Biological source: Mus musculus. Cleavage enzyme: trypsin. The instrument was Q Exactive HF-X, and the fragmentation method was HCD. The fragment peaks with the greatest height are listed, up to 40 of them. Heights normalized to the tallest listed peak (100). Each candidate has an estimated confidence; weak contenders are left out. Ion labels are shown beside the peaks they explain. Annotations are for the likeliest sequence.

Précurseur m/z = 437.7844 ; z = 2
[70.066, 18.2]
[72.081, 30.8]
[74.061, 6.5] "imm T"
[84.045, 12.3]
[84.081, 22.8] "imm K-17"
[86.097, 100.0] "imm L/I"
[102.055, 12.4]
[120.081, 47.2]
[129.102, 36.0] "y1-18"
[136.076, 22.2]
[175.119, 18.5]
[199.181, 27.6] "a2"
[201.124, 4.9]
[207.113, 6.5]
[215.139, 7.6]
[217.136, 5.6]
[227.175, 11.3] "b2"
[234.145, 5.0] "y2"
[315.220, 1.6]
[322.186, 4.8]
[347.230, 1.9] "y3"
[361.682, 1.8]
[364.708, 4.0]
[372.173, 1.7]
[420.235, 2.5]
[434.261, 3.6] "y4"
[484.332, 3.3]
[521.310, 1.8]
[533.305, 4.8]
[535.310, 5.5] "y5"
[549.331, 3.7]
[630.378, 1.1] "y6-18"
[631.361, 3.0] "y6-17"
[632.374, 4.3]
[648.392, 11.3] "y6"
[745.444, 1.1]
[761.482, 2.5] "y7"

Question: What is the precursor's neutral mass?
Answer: Take the m/z, subtract 1.00728, multiply what remains by 2, and you get 873.554 Da.

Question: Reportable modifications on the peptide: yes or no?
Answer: No, nothing to report.

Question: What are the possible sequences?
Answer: LLLTSLSK
Estimated confidence: very high

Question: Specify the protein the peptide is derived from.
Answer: PACRG-like protein (Pacrgl, Q9D3X5), residues 199 to 206.

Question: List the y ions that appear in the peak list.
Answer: y2, y3, y4, y5, y6 and y7.

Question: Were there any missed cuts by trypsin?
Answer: No, none.